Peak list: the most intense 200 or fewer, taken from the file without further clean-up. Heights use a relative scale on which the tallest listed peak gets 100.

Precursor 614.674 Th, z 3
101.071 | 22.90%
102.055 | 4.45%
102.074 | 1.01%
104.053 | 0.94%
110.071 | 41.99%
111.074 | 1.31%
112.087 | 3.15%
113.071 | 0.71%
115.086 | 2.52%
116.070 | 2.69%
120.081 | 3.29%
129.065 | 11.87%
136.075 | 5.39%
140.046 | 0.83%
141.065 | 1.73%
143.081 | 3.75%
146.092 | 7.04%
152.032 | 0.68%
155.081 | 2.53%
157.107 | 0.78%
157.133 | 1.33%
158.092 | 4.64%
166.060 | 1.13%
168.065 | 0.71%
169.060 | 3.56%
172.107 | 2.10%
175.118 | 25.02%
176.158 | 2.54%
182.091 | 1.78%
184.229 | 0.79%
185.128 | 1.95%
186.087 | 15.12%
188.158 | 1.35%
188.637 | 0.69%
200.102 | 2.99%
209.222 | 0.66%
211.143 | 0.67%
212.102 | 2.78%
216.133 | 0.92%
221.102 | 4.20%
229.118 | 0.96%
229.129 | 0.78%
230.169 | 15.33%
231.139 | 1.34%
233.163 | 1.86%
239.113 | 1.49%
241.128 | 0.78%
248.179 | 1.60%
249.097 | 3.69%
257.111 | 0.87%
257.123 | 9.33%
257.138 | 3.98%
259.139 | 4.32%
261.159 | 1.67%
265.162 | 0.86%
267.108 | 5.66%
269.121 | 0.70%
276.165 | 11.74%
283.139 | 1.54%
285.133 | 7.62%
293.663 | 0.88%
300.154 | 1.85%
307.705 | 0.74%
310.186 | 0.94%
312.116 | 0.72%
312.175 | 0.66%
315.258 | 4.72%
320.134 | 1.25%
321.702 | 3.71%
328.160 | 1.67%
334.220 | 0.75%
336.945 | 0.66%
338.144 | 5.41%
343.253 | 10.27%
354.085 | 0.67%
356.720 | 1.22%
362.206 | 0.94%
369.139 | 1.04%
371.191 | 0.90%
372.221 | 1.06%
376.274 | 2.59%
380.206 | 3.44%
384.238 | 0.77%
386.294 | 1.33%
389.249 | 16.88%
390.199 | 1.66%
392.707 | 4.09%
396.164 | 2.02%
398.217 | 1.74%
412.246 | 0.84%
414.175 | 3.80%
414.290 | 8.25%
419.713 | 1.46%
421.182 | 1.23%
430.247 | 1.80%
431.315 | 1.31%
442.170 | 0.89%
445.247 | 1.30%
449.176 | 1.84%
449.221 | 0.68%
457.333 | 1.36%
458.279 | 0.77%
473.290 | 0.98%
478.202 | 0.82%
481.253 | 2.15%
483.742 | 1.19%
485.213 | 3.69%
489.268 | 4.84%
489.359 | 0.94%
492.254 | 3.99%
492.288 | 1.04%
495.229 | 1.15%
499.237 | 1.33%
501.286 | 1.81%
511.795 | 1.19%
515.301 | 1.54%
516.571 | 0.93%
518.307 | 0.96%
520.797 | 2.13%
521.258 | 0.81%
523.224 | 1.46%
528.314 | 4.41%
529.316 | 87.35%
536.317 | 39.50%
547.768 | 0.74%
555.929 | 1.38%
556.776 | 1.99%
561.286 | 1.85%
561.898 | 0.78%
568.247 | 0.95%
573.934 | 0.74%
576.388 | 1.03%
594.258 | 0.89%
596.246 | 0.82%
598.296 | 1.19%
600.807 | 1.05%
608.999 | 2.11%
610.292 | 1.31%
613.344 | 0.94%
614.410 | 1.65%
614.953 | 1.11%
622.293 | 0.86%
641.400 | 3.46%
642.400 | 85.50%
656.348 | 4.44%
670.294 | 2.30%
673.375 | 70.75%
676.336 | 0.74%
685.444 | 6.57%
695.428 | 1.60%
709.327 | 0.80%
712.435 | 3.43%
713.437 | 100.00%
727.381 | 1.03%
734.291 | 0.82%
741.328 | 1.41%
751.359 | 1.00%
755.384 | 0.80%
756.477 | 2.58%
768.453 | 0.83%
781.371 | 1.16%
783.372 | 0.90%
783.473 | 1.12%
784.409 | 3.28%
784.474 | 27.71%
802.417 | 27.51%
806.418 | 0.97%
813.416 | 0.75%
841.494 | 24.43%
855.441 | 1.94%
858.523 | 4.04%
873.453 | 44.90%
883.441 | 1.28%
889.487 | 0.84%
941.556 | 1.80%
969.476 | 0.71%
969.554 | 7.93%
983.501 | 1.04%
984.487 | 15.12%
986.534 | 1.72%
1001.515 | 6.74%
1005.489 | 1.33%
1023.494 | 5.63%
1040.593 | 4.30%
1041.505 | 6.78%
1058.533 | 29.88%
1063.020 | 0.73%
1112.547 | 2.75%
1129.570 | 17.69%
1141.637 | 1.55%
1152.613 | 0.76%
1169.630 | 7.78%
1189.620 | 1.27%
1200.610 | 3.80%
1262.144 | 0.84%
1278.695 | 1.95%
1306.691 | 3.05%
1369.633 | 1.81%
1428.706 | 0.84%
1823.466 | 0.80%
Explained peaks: 101.071 -> imm Q, 102.055 -> imm E, 102.074 -> imm Q M+1, 110.071 -> imm H, 111.074 -> imm H M+1, 112.087 -> imm R-NH3, 115.086 -> internal AA-CO, 120.081 -> imm F, 129.065 -> internal AG, 143.081 -> internal AA, 157.107 -> y1-H2O, 157.133 -> internal LA-CO, 158.092 -> y1-NH3, 172.107 -> internal QA-CO, 175.118 -> y1, 185.128 -> internal LA, 186.087 -> internal GQ, 200.102 -> internal QA, 229.118 -> internal DL, 230.169 -> whole tag, 233.163 -> internal FL-CO, 239.113 -> internal EH-CO, 249.097 -> internal EH-H2O, 257.123 -> internal AGQ, 257.138 -> internal HF-CO, 259.139 -> y2-NH3, 261.159 -> internal FL, 267.108 -> internal EH, 276.165 -> y2, 285.133 -> internal HF, 300.154 -> internal ADL, 315.258 -> a1, 320.134 -> internal AEH-H2O, 328.160 -> internal AAGQ, 338.144 -> internal AEH, 343.253 -> b1, 362.206 -> internal FLT, 371.191 -> internal ADLA, 372.221 -> y3-NH3, 386.294 -> a2, 389.249 -> y3, 392.707 -> y6-H2O^2+, 396.164 -> internal EHF-H2O, 398.217 -> internal HFL, 414.175 -> internal EHF, 414.290 -> b2, 485.213 -> internal AEHF, 492.254 -> y8-H2O^2+, 518.307 -> y4-H2O, 521.258 -> y9-NH3^2+, 529.316 -> b3, 536.317 -> y4, 556.776 -> y10-NH3^2+, 600.807 -> y11^2+, 608.999 -> precursor-NH3^3+, 642.400 -> b4, 656.348 -> y5-NH3, 673.375 -> y5, 685.444 -> a5, 695.428 -> b5-H2O, 713.437 -> b5, 727.381 -> b12^2+, 756.477 -> a6, 784.409 -> y6-H2O, 784.474 -> b6, 802.417 -> y6, 841.494 -> b7, 855.441 -> y7-H2O, 873.453 -> y7, 941.556 -> a8, 969.554 -> b8, 983.501 -> y8-H2O, 984.487 -> y8-NH3, 1001.515 -> y8, 1040.593 -> b9, 1041.505 -> y9-NH3, 1058.533 -> y9, 1112.547 -> y10-NH3, 1129.570 -> y10, 1141.637 -> a10, 1152.613 -> b10-NH3, 1169.630 -> b10, 1200.610 -> y11, 1278.695 -> a11, 1306.691 -> b11, 1428.706 -> y13
Top hit: (+229.16)-LADLAAGQAEHFLTR
Est. probability: 0.99
Next best: none
Modifications: a TMT 6/10/11-plex tag on the N-terminus; Molecular formula: C79[13C]4H133N22[15N]O24; Backbone bonds with an ion: 14 of 14; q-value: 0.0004; Protein match: Tudor domain-containing protein (NEMVEDRAFT_v1g245679, A7SJJ0); Position in protein: 2740-2754; Observed mass: 1841.000 Da

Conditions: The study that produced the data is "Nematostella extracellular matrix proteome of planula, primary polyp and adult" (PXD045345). Derived from Nematostella vectensis. Recorded for this sample: material: decellularized mesoglea (extracellular matrix). Cleavage enzyme: trypsin. Mass spectrometer used: Q Exactive.